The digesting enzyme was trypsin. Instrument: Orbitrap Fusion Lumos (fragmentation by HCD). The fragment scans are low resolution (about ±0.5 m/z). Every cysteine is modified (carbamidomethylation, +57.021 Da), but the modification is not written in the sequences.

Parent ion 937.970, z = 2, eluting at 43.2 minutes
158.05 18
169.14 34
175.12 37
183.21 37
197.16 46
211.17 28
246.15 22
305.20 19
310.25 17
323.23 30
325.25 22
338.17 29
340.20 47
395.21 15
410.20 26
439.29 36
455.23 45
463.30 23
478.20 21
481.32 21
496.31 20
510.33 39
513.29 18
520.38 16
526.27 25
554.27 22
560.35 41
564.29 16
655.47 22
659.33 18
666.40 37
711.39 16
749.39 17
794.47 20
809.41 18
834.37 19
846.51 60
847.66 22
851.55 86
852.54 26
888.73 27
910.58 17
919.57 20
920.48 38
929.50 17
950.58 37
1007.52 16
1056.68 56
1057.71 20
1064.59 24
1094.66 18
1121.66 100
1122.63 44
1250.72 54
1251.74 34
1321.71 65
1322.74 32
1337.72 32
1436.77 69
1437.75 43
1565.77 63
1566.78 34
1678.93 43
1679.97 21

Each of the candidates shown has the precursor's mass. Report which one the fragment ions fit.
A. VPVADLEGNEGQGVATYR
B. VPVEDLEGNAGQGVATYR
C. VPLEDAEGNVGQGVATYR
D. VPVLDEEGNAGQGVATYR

Choice C, VPLEDAEGNVGQGVATYR.

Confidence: very strong, 99%
What each peak is:
- y1-NH3, 158.05
- a2, 169.14
- y1, 175.12
- b2, 197.16
- b3, 310.25
- y2, 338.17
- y3 or b4, 439.29
- y4, 510.33
- a5, 526.27
- b5, 554.27
- y6, 666.40
- y7, 794.47
- y8-NH3, 834.37
- y8, 851.55
- y8 isotope, 852.54
- y17^2+, 888.73
- y9, 950.58
- b10-NH3, 1007.52
- y10, 1064.59
- y11, 1121.66
- y11 isotope, 1122.63
- y12, 1250.72
- y12 isotope, 1251.74
- y13, 1321.71
- y13 isotope, 1322.74
- y14, 1436.77
- y14 isotope, 1437.75
- y15, 1565.77
- y15 isotope, 1566.78
- y16, 1678.93
- y16 isotope, 1679.97